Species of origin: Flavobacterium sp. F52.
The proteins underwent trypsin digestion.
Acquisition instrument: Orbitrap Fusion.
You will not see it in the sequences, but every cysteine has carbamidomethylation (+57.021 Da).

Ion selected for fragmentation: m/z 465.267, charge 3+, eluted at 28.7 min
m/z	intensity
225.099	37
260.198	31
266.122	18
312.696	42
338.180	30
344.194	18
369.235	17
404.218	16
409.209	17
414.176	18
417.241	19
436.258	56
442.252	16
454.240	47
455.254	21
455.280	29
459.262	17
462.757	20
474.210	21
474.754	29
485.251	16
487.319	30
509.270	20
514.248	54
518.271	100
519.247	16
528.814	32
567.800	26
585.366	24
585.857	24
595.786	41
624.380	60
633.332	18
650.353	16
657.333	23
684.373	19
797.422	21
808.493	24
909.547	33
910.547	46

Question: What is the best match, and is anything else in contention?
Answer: SHLFTALHQVLK
Estimated confidence: 99%
Other candidates: none found

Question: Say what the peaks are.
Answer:
| m/z | ion |
|---|---|
| 260.198 | y2 +LK |
| 487.319 | y4 +QV |
| 624.380 | y5 +H |
| 312.696 | y5^2 |
| 369.235 | y6^2 +L |
| 808.493 | y7 +A |
| 909.547 | y8 +T |
| 455.280 | y8^2 |
| 528.814 | y9^2 +F |
| 585.366 | y10^2 +L |
| 436.258 | y11^3 +H |
| 225.099 | b2 +SH |
| 338.180 | b3 +L |
| 485.251 | b4 +F |
| 657.333 | b6 +TA |
| 454.240 | b8^2 +LH |
| 518.271 | b9^2 +Q |
| 567.800 | b10^2 +V |
| 509.270 | b9-H2O^2 |
| 459.262 | precursor-H2O^3 |
| 266.122 | internal HQ |